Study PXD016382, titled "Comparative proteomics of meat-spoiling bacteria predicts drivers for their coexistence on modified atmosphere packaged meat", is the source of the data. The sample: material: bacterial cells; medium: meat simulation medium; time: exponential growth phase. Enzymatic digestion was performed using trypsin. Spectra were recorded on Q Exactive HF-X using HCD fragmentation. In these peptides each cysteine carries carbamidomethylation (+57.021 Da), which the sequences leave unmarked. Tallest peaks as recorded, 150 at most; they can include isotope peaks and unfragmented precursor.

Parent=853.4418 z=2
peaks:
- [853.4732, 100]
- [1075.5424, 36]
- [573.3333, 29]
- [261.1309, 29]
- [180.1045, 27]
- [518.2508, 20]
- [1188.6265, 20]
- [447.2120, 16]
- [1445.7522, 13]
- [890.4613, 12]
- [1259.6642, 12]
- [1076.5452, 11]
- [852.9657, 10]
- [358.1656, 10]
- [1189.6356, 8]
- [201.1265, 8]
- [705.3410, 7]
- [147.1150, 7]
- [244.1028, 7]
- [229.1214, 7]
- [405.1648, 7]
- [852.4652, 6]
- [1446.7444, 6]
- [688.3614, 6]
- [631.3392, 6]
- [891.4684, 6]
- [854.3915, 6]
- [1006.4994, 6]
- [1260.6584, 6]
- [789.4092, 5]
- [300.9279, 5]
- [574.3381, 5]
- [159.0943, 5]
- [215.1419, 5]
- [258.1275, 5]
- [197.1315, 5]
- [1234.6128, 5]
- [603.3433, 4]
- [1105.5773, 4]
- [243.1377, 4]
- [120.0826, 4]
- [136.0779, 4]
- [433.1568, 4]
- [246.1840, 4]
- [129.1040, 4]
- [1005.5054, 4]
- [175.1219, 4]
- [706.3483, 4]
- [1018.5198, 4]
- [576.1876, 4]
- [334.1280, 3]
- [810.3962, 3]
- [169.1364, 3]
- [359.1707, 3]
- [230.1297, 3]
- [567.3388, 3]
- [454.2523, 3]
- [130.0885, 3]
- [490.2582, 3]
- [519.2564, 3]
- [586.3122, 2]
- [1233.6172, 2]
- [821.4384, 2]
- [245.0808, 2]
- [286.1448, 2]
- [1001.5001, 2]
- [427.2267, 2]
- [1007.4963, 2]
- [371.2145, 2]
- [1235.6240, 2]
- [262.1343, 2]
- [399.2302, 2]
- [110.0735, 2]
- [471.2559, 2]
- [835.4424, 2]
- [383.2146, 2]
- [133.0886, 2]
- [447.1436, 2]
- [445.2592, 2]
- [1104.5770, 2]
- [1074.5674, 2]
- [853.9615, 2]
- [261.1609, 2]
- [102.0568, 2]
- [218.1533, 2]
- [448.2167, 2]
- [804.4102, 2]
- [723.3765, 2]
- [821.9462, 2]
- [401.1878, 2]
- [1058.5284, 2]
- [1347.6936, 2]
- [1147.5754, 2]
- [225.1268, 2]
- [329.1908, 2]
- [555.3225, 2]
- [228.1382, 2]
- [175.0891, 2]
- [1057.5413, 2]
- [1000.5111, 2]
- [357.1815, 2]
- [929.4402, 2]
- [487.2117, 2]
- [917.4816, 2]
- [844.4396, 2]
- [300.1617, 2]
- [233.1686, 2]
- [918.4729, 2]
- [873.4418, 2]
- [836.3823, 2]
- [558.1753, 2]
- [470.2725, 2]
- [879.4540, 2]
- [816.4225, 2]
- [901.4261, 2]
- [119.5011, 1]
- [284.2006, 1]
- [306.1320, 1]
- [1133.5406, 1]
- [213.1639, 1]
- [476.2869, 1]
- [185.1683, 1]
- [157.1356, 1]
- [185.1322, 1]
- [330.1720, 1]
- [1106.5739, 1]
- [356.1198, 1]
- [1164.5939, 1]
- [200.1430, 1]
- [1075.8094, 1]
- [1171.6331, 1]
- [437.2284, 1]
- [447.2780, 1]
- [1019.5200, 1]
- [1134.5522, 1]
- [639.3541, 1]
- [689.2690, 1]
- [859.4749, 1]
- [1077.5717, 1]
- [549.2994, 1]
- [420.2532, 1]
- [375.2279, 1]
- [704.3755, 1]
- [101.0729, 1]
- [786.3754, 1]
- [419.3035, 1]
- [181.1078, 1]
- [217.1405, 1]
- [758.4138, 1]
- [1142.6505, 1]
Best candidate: LM[Oxidation]WALGQTTDPTEVK (prob. 99%)
Elemental formula: C75H120N18O25S
Precursor error: +17.4 ppm
Share of listed intensity explained: 65%
Backbone bonds with an ion: 12 of 14
Protein: asparaginase (ansA, A0A1D2KG74)
Location: 305-319
Organism: Brochothrix thermosphacta
Neutral mass: 1704.869 Da
Order not fixed by the main ion series: L1-M2, P11-T12
Peak labels: y(1)+ = 147.12, y(2)+ = 246.18, y(3)+ = 375.23, y(5)+ = 573.33, y(7)+ = 789.41, y(8)+ = 890.46, y(10)+ = 1075.54, y(11)+ = 1188.63, y(12)+ = 1259.66, y(13)+ = 1445.75, y(13)++ = 723.38, b(2)+ = 261.13, b(3)+ = 447.21, b(4)+ = 518.25, b(5)+ = 631.34, b(6)+ = 688.36, b(7)+ = 816.42, b(9)+ = 1018.52, b(10)+ = 1133.54, y(1)-H2O+ = 129.10, y(1)-NH3+ = 130.09, y(5)-H2O+ = 555.32, y(8)-NH3+ = 873.44, y(10)-H2O+ = 1057.54, y(10)-NH3+ = 1058.53, y(11)-NH3++ = 586.31, b(2)-CH4SO+ = 197.13, b(3)-CH4SO+ = 383.21, b(4)-CH4SO+ = 454.25, b(5)-CH4SO+ = 567.34, b(8)-CH4SO+ = 853.47, b(9)-H2O+ = 1000.51, b(9)-NH3+ = 1001.50, a(4)+ = 490.26, a(5)+ = 603.34, precursor-CH4SO++ = 821.44, precursor-H2O++ = 844.44, int AL-CO = 157.14, int AL = 185.13, int EV-CO = 201.13, int EV = 229.12, int WA = 258.13, int M[Oxidation]W-CO = 306.13, int TEV = 330.17, int M[Oxidation]W = 334.13, int WAL = 371.21, int M[Oxidation]WA = 405.16, int PTEV = 427.23, Imm-Q = 101.07, Imm-E = 102.06, Imm-W = 159.09, b(2)+ isotope = 262.13, b(3)+ isotope = 448.22, b(4)+ isotope = 519.26, y(5)+ isotope = 574.34, precursor-CH4SO++ isotope = 821.95, y(8)+ isotope = 891.47, b(9)+ isotope = 1019.52, y(10)+ isotope = 1076.55, b(10)+ isotope = 1134.55, y(11)+ isotope = 1189.64, y(12)+ isotope = 1260.66, y(13)+ isotope = 1446.74